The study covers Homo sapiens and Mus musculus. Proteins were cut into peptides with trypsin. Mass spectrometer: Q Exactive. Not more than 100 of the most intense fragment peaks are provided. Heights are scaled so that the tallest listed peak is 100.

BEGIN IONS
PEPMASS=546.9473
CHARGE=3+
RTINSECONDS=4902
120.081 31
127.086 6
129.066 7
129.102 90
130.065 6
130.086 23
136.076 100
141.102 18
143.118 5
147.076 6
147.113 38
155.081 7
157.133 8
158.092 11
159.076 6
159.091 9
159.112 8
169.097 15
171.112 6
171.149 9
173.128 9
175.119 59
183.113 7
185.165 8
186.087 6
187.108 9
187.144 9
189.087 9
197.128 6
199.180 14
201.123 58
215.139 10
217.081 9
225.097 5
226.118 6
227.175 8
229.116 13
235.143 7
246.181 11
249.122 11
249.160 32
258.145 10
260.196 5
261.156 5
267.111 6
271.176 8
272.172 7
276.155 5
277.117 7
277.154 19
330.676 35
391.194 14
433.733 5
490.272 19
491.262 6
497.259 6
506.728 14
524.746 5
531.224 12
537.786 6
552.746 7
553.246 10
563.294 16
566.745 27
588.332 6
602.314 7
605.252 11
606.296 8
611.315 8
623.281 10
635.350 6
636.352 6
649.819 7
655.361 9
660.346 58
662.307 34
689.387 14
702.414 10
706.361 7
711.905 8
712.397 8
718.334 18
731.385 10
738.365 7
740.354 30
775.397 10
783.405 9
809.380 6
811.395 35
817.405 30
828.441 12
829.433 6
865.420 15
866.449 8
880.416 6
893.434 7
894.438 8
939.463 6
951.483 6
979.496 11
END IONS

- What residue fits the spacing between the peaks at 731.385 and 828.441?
  Observed 97.056, residue mass 97.053, matched to proline (P).

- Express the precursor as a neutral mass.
  Neutral mass: 1637.820 Da; formula: (m/z − 1.00728) × 3.

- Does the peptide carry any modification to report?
  No, nothing to report.

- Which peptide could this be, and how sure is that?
  ERPDLEAPAPGSPFR
Match confidence: 0.98

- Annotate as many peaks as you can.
    175.119 y1
  563.294 y5
  660.346 y6
  330.676 y6(2+)
  731.385 y7
  828.441 y8
  611.315 b5
  740.354 b6
  811.395 b7
  979.496 b9
  158.092 y1-17
  783.405 a7
  951.483 a9
  226.118 int. APG
  120.081 F immonium

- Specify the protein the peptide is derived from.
  Kinesin-like protein KIF13B (KIF13B, Q9NQT8, Homo sapiens), residues 1633 to 1647.

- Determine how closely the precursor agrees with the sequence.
  Error +2.4 ppm vs. calculated m/z 546.9460.

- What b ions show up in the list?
  b5, b6, b7 and b9.

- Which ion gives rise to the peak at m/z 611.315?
  The identity of the m/z 611.315 peak is b5: the first 5 residues (ERPDL), charge 1+.